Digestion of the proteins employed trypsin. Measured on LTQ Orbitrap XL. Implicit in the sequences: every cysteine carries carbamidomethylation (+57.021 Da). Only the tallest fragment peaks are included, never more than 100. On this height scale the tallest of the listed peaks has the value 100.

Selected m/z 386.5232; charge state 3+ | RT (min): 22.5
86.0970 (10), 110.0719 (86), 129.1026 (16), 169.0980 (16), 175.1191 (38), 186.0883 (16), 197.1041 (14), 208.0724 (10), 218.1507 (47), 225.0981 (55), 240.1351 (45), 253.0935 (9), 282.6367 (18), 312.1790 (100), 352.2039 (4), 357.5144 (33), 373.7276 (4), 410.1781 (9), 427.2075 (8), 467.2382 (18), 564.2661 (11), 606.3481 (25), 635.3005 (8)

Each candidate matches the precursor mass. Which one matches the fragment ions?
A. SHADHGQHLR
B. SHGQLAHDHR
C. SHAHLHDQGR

Select B (SHGQLAHDHR).

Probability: 99%
Assignments: y2 312.1790, immonium H 110.0719, b2 225.0981, y1 175.1191, y9 3+ 357.5144, y8 2+ 467.2382, y4 2+ 282.6367, int GQ 186.0883, a2 197.1041, y4 564.2661, immonium L/I 86.0970, int HD 253.0935, b4 410.1781, y3 427.2075, y5 635.3005